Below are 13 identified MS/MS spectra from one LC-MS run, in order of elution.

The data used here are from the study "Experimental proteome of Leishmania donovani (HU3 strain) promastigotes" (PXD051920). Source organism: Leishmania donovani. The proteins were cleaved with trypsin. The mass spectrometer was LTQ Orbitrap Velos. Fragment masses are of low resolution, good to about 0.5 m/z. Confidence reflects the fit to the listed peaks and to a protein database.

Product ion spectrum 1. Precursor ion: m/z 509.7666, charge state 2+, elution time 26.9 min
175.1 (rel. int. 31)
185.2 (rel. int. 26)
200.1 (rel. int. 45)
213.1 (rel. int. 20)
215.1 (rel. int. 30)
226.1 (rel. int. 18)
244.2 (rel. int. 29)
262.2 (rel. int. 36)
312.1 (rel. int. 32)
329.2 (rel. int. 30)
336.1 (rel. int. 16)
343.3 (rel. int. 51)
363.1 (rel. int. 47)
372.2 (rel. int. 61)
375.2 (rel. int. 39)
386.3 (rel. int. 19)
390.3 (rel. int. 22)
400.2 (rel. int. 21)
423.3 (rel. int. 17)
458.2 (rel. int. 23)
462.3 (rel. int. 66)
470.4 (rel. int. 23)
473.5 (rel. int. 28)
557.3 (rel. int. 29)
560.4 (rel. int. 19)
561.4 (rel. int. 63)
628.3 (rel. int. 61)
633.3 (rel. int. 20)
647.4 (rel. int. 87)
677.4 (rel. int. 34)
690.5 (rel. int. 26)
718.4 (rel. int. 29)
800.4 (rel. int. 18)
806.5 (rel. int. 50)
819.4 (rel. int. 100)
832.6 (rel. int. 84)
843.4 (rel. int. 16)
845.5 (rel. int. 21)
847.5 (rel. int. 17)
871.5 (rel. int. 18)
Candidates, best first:
1. AQEEVVTSR 0.99
Molecular formula: C41H71N13O17 | Precursor mass error: +9.4 ppm | Share of listed intensity explained: 39%
Annotation: 819.4: y(7); 462.3: y(4); 561.4: y(5); 363.1: y(3); 200.1: b(2); 262.2: y(2); 312.1: b(3)-NH3; 175.1: y(1); 329.2: b(3); 557.3: b(5); 244.2: y(2)-H2O; 690.5: y(6); 458.2: b(4)

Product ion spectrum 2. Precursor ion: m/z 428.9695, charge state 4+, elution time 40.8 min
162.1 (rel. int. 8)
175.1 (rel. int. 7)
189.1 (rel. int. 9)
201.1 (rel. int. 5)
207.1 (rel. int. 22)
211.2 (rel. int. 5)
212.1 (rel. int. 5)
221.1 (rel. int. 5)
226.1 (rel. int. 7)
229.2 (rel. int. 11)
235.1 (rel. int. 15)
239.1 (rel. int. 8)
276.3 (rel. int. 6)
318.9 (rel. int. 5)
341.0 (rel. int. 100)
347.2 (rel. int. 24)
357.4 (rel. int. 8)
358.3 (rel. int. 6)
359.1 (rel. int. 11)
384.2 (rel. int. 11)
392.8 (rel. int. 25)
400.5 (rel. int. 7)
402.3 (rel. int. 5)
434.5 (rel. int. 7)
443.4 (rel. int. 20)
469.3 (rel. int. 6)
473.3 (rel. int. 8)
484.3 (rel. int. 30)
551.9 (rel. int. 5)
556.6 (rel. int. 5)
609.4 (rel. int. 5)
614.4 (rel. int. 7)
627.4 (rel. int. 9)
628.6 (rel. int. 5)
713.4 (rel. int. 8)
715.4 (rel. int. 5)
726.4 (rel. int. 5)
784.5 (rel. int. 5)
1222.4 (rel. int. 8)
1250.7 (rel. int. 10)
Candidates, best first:
1. FSTHQNLTATQHATR 0.99
Molecular formula: C72H113N25O24 | Precursor mass error: +5.7 ppm | Share of listed intensity explained: 42%
Annotation: 484.3: y(4); 392.8: y(7)++; 347.2: y(3); 207.1: a(2); 443.4: y(8)++; 235.1: b(2); 384.2: y(7)-NH3++ or y(7)-H2O++; 473.3: b(4); 357.4: y(6)++; 713.4: y(6); 175.1: y(1); 276.3: y(2); 715.4: b(6); 784.5: y(7)

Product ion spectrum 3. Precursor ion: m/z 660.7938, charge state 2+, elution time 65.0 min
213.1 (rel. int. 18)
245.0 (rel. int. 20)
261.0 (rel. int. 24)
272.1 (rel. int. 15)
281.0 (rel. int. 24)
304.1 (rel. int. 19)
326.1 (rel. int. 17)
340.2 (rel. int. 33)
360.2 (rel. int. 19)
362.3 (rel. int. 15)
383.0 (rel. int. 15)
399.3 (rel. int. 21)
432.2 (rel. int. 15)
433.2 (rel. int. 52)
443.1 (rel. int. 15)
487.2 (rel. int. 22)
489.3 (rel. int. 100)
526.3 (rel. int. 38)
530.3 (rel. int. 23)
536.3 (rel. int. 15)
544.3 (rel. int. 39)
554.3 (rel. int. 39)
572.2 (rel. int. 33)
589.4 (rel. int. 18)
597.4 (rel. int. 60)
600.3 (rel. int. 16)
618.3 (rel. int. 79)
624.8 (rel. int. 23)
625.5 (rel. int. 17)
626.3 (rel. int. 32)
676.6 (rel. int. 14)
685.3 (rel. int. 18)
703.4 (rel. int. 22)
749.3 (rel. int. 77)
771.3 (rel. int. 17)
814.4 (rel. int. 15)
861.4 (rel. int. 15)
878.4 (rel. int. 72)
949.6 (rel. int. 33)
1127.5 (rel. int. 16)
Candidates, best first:
1. EELAEMEGQER 0.99
Molecular formula: C52H85N15O23S | Precursor mass error: +5.1 ppm | Share of listed intensity explained: 48%
Annotation: 489.3: y(4); 618.3: y(5); 749.3: y(6); 878.4: y(7); 554.3: b(5)-H2O; 949.6: y(8); 572.2: b(5); 703.4: b(6); 304.1: y(2); 685.3: b(6)-H2O; 600.3: y(5)-H2O; 861.4: a(8) or y(7)-NH3; 443.1: b(4); 814.4: b(7)-H2O; 432.2: y(3)

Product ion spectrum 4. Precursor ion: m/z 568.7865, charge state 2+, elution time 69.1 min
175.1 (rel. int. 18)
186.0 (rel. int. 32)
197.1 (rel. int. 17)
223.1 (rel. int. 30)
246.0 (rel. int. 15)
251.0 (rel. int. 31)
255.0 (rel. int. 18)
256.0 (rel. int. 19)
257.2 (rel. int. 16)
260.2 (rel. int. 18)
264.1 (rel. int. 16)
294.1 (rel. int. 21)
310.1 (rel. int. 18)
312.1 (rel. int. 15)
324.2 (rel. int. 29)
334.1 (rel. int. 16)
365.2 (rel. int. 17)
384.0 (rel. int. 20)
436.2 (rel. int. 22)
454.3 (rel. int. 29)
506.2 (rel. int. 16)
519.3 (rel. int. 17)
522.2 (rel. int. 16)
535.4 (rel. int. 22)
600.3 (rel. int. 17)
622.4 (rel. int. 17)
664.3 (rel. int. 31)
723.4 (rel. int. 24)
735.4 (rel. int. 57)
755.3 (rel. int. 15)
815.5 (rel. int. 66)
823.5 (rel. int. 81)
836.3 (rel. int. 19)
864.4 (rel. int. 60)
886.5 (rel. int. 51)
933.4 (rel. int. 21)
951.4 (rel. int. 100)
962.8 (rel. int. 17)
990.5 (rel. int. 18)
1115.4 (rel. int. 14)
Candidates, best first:
1. NASEAEVAAFK 0.99
Molecular formula: C49H77N13O18 | Precursor mass error: +6.6 ppm | Share of listed intensity explained: 43%
Annotation: 951.4: y(9); 864.4: y(8); 735.4: y(7); 186.0: b(2); 664.3: y(6); 436.2: y(4); 535.4: y(5); 933.4: y(9)-H2O; 294.1: y(2); 384.0: b(4)-H2O; 256.0: b(3)-NH3; 990.5: b(10); 255.0: b(3)-H2O; 365.2: y(3); 755.3: b(8)-NH3

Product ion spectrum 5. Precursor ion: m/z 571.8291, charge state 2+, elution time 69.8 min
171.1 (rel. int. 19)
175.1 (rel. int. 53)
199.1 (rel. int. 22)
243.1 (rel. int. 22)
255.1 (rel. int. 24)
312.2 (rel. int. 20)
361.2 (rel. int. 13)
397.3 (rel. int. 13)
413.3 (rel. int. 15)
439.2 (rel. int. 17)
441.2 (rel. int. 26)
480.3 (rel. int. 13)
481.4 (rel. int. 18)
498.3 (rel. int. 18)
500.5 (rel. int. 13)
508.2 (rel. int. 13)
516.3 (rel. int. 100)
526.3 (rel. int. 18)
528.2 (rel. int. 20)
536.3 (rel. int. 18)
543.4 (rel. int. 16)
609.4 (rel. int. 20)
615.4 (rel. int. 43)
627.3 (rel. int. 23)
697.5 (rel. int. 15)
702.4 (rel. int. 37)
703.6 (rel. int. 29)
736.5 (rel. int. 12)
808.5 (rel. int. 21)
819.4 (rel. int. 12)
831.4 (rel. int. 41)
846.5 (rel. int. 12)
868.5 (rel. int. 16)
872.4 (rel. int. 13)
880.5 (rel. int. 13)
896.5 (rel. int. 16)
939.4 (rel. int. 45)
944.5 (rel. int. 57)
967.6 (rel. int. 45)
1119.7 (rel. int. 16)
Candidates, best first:
1. VVLESVPSAGGK 0.99
Molecular formula: C50H87N13O17 | Precursor mass error: +8.2 ppm | Share of listed intensity explained: 54%
Annotation: 516.3: y(6); 944.5: y(10); 939.4: b(10); 615.4: y(7); 831.4: y(9); 702.4: y(8); 441.2: b(4); 627.3: b(6); 243.1: y(3)-H2O; 199.1: b(2); 609.4: b(6)-H2O; 528.2: b(5); 312.2: b(3); 171.1: a(2); 498.3: y(6)-H2O; 413.3: a(4)

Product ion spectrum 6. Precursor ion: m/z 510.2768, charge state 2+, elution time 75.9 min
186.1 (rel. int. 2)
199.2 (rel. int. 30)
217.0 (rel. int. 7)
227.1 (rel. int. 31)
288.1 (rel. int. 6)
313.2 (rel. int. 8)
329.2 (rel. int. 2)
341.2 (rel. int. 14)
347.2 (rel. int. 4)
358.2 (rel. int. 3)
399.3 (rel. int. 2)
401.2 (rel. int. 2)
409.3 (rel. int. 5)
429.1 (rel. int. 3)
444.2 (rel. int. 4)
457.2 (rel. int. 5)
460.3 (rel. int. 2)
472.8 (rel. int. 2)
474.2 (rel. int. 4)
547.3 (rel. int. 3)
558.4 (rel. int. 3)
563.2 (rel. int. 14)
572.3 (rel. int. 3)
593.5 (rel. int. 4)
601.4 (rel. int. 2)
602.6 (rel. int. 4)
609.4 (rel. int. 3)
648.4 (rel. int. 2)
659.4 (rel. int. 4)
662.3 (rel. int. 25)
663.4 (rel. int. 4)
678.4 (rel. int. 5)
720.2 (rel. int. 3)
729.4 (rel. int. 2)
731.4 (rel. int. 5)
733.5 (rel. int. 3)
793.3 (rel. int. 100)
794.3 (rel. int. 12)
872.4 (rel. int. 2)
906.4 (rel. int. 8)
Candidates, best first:
1. ILMVDTEAK 0.99
Molecular formula: C44H78N10O15S | Precursor mass error: +2.1 ppm | Share of listed intensity explained: 73%
Annotation: 793.3: y(7); 227.1: b(2); 199.2: a(2); 662.3: y(6); 563.2: y(5); 341.2: b(3)-NH3; 794.3: y(7) iso1; 906.4: y(8); 457.2: b(4); 347.2: y(3); 663.4: y(6) iso1; 358.2: b(3); 572.3: b(5); 329.2: y(3)-H2O

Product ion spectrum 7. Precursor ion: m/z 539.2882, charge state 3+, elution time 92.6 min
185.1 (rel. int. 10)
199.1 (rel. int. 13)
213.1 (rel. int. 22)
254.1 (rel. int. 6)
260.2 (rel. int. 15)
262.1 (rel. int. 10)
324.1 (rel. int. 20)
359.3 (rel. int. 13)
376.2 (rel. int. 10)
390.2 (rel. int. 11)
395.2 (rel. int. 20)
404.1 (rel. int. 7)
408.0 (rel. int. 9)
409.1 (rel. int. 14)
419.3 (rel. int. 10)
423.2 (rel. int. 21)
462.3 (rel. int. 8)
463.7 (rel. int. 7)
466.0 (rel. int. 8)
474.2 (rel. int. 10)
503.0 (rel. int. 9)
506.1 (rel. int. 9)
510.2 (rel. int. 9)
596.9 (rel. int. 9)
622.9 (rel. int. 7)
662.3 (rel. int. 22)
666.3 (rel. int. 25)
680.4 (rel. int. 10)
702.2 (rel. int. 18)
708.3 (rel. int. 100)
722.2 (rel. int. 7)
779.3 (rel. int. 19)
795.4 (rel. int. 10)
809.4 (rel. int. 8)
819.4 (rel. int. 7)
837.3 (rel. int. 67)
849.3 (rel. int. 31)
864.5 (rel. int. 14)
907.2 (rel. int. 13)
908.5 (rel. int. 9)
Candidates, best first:
1. IVSHNDLEGEYVLK 0.99
Molecular formula: C72H114N18O24 | Precursor mass error: +10.8 ppm | Share of listed intensity explained: 52%
Annotation: 708.3: y(6); 837.3: y(7); 666.3: b(6); 213.1: b(2); 779.3: b(7); 702.2: y(12)++; 260.2: y(2); 359.3: y(3); 390.2: b(7)++; 419.3: y(7)++ or b(4)-H2O; 185.1: a(2); 474.2: b(9)-H2O++; 908.5: b(8); 819.4: y(7)-H2O

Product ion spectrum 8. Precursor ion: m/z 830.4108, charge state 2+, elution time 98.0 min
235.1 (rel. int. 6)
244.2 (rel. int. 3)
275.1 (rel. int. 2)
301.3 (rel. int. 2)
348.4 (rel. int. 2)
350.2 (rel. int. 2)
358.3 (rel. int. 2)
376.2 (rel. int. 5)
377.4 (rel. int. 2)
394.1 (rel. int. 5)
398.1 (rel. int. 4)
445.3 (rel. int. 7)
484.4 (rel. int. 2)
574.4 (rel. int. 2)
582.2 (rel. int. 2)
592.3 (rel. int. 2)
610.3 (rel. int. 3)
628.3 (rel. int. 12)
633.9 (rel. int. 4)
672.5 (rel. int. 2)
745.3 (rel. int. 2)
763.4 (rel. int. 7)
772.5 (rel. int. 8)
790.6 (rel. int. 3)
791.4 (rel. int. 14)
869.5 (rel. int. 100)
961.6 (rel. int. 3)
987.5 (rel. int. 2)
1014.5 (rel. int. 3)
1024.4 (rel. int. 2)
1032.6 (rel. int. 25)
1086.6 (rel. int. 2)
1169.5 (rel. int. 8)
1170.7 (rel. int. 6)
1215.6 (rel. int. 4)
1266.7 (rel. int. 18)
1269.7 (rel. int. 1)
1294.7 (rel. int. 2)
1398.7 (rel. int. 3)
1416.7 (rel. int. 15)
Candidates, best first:
1. (ac)-SYTPHYPVVESNPK 0.99
Molecular formula: C76H110N18O24 | Precursor mass error: +7.8 ppm | Share of listed intensity explained: 83%
Annotation: 869.5: y(8); 1032.6: y(9); 1266.7: y(11); 1416.7: b(12); 791.4: b(6); 628.3: b(5); 772.5: y(7); 445.3: y(4); 763.4: a(6); 376.2: b(3)-H2O; 394.1: b(3); 1215.6: b(10); 633.9: y(11)++; 1014.5: y(9)-H2O; 1398.7: b(12)-H2O; 244.2: y(2); 610.3: b(5)-H2O; 275.1: b(2)-H2O; 1086.6: b(9); 574.4: y(5); 987.5: b(8); 358.3: y(3)

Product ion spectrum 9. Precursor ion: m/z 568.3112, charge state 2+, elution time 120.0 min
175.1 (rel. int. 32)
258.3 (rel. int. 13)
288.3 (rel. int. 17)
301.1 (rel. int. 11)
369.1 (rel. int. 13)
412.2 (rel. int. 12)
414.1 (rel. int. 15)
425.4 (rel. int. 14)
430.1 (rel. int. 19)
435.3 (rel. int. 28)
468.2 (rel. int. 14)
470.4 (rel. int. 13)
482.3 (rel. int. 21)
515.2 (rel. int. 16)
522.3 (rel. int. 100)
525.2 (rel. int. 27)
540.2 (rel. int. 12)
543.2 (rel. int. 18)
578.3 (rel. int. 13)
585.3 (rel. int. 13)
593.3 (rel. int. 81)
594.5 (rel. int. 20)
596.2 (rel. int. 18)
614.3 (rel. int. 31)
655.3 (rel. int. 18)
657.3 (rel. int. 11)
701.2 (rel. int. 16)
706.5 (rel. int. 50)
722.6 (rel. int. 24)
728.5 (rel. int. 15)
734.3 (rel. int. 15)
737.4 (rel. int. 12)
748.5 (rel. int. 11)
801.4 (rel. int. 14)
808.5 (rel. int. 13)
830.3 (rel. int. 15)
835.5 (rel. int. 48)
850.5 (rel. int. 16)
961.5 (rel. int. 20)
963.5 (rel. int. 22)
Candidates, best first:
1. TAQELASFIR 0.99
Molecular formula: C50H82N14O16 | Precursor mass error: +4.0 ppm | Share of listed intensity explained: 68%
Annotation: 522.3: y(4); 593.3: y(5); 706.5: y(6); 835.5: y(7); 175.1: y(1); 614.3: b(6); 435.3: y(3); 525.2: b(5)-H2O; 963.5: y(8); 482.3: y(8)++; 961.5: b(9); 430.1: b(4); 543.2: b(5); 596.2: b(6)-H2O; 288.3: y(2); 515.2: a(5); 701.2: b(7); 830.3: b(8)-H2O; 412.2: b(4)-H2O; 301.1: b(3)

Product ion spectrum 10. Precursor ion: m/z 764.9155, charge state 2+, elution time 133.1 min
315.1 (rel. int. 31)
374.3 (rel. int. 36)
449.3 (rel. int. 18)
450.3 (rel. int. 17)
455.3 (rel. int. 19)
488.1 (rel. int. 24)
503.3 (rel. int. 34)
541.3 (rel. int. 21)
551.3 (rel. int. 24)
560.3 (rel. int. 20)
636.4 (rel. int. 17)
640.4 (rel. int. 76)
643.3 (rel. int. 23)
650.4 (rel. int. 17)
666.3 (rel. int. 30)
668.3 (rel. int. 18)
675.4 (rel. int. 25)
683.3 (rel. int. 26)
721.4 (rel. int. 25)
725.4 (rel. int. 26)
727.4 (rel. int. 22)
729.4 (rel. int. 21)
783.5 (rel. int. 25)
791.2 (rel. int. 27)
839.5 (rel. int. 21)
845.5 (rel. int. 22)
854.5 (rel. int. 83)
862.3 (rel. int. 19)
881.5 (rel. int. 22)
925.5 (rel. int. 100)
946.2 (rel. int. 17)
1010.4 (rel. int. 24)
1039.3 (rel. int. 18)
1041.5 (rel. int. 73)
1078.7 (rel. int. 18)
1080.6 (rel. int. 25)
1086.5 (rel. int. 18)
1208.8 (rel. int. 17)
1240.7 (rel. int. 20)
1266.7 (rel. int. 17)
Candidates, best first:
1. FTIELATLHEAAGR 0.90
Molecular formula: C68H109N19O21 | Precursor mass error: +7.8 ppm | Share of listed intensity explained: 31%
Annotation: 925.5: y(9); 854.5: y(8); 640.4: y(6); 374.3: y(4); 503.3: y(5); 675.4: b(6)

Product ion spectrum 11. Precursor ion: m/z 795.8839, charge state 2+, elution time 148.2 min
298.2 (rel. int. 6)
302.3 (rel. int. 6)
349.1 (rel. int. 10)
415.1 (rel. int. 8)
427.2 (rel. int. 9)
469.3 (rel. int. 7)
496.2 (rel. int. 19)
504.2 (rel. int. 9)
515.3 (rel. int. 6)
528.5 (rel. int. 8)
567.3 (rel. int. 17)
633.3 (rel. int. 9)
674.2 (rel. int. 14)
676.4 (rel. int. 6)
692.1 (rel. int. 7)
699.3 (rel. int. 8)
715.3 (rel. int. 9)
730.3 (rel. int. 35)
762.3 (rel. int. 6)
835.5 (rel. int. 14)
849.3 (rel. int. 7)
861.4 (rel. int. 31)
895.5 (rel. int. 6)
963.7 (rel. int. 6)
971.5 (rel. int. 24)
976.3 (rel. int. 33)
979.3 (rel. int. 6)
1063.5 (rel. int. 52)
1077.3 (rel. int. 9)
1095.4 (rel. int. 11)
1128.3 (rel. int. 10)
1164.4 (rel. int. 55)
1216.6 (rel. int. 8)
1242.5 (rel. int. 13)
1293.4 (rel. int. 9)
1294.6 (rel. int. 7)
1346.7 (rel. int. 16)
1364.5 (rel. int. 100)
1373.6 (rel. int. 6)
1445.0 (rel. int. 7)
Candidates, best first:
1. IIAETSDMYAFMAK 0.99
Molecular formula: C71H111N15O22S2 | Precursor mass error: +4.0 ppm | Share of listed intensity explained: 69% | Source protein: Prolyl endopeptidase (CGC20_18710, A0A3Q8IJI4) | Species: Leishmania donovani
Annotation: 1364.5: y(12); 1164.4: y(10); 1063.5: y(9); 730.3: y(6) or b(7); 976.3: y(8); 861.4: y(7); 496.2: y(4); 567.3: y(5); 674.2: y(12)-H2O++ or y(12)-NH3++; 1242.5: b(11); 1095.4: b(10); 349.1: y(3); 1293.4: y(11); 427.2: b(4); 1077.3: b(10)-H2O; 1294.6: y(11) iso1; 298.2: b(3); 1373.6: b(12)

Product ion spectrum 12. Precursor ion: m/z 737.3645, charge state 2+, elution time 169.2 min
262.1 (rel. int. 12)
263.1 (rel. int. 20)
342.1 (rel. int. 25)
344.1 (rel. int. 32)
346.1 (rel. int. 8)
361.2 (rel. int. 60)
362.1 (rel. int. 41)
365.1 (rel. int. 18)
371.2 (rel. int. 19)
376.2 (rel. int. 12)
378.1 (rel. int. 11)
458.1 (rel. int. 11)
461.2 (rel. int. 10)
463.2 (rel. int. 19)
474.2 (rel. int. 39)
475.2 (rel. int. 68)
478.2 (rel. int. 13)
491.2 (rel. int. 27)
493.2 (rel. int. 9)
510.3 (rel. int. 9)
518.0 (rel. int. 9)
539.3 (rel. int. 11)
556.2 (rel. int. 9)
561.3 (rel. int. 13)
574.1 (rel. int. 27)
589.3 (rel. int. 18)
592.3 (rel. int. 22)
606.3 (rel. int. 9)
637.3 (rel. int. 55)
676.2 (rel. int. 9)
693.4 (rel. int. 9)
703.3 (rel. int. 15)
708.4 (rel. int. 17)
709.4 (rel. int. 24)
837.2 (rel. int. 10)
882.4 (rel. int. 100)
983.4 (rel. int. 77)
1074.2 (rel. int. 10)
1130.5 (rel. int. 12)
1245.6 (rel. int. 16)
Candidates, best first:
1. LDDFTFPC(cam)LFAK 0.98
Molecular formula: C70H100N14O19S | Precursor mass error: +9.1 ppm | Share of listed intensity explained: 40%
Annotation: 882.4: y(7); 983.4: y(8); 344.1: b(3); 491.2: b(4); 574.1: b(5)-H2O; 592.3: b(5); 463.2: a(4); 365.1: y(3); 1245.6: y(10); 478.2: y(4); 1130.5: y(9); 461.2: y(4)-NH3

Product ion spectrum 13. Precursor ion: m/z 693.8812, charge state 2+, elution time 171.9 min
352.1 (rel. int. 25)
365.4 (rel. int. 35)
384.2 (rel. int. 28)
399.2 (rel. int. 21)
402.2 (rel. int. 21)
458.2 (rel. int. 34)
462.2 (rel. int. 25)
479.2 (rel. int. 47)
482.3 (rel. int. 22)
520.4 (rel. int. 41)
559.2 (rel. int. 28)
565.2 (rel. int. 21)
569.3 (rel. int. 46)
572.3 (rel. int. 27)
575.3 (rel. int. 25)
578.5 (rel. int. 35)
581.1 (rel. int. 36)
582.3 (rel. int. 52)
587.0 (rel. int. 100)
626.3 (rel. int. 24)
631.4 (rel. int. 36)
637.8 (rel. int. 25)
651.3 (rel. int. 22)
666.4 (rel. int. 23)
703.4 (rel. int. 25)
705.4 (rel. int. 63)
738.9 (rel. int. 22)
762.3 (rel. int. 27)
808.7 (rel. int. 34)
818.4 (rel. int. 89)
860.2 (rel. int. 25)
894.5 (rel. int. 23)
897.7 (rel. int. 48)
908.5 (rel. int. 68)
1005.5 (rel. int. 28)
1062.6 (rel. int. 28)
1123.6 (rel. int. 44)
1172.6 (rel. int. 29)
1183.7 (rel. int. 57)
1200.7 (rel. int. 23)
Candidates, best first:
1. DVPAWLLLNSMK 0.90
Molecular formula: C64H103N15O17S | Precursor mass error: +7.3 ppm | Share of listed intensity explained: 36%
Annotation: 587.0: y(10)++; 818.4: y(7); 908.5: b(8); 705.4: y(6); 479.2: y(4); 569.3: b(5); 1172.6: y(10); 1005.5: b(9)-NH3; 575.3: y(5)-NH3; 462.2: y(4)-NH3